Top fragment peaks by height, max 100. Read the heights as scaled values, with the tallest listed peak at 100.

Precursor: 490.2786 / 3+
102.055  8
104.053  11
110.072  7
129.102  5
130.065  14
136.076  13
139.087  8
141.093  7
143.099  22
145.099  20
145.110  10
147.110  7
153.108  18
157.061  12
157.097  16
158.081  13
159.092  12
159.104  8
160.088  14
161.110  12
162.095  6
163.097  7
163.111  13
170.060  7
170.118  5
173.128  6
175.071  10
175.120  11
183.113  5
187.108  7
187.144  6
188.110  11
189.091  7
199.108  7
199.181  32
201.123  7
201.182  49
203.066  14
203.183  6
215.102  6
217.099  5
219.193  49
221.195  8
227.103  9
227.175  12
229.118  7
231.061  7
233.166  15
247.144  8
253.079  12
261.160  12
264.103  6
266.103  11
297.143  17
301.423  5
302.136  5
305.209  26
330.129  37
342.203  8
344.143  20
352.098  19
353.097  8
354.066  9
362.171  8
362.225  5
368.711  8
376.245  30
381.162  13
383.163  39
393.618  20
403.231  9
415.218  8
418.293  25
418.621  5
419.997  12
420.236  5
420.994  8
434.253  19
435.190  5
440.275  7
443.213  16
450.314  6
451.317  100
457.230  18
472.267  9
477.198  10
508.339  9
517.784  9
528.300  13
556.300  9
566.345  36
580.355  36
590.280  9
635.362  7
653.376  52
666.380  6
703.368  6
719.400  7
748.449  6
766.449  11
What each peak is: a2 (199.181), b2 (227.175), int DDV (330.129), b3 (342.203), int LDD (344.143), int DVF (362.171), int LDDV (443.213), y1 (451.317), b4 (457.230), int DDVF (477.198), a5 (528.300), b5 (556.300), y2 (566.345), y3-H2O (635.362), y3 (653.376), b6 (703.368), y4-H2O (748.449), y4 (766.449)
Candidate: LLDDVFLSDK[+304.2054]
P(correct): 0.99
Elemental formula: C60[13C]7H109N14[15N]O21 | Error: +0.8 ppm | Matched intensity: 29% | Cleavages seen: 8 of 9 | Protein: Proteasome subunit alpha type (C7M84_016797, A0A423SM29) | Protein positions: 56-65 | Organism: Penaeus vannamei | Observed mass: 1467.814 Da

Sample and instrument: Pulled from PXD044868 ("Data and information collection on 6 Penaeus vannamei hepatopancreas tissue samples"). Sample origin: Penaeus vannamei. The sample: material: hepatopancreas; treatment: white spot syndrome virus infection; time: 12 h post infection. Protease: trypsin. Instrument of acquisition: Q Exactive HF.